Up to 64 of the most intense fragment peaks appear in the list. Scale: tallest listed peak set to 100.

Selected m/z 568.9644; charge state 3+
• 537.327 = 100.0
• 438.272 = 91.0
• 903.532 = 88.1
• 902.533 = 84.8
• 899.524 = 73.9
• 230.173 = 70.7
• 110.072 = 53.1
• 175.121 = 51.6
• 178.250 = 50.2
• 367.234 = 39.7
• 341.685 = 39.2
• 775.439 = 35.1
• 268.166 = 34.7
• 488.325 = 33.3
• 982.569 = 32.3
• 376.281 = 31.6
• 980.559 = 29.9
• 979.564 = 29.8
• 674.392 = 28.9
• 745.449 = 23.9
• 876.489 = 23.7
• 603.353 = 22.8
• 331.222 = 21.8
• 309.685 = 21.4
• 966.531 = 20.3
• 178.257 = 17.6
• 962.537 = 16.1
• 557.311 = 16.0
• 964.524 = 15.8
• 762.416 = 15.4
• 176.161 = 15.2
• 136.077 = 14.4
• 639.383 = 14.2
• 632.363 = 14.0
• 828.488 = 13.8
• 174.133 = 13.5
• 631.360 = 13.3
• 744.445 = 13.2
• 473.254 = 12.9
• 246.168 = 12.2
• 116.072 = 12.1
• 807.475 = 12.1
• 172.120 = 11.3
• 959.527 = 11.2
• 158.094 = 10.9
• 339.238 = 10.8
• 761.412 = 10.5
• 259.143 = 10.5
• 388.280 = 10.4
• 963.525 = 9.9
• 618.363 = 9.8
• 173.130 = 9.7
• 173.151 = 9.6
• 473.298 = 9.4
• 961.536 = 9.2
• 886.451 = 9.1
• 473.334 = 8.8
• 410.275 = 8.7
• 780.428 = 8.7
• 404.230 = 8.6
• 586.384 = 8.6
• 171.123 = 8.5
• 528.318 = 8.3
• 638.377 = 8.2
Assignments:
110.072,H immonium
158.094,y1-NH3
175.121,y1
230.173,cleaved tag
268.166,b3^2
339.238,a1
341.685,b4^2
367.234,b1
410.275,a2
438.272,b2
488.325,y4
603.353,y5
618.363,b4-CH4SO
674.392,y6
775.439,y7
876.489,y8
959.527,y9-CH4SO
Peptide call: (+229.16)-HAPM(+15.99)M(+15.99)TTADLSLR (prob. 99%)
Mods: a TMT 6/10/11-plex tag on the N-terminus, oxidation on M4 and oxidation on M5
Chemical formula: C68[13C]4H122N19[15N]O23S2
Monoisotopic mass: 1703.8538 Da
Share of listed intensity explained: 36%
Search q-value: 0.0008
Protein: Catalase-peroxidase (katG, Q24YU1)
Location: 363-375
Measured neutral mass: 1703.871 Da

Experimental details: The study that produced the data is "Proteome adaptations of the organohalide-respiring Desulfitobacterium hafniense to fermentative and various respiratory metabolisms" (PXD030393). The origin of the sample is Desulfitobacterium hafniense DCB-2. Recorded for this sample: strain: DCB-2; material: cells; extract: OFF-Gel peptide fraction; fraction: 09. Protein cleavage by trypsin. Instrument and fragmentation method: Orbitrap Fusion Lumos, HCD.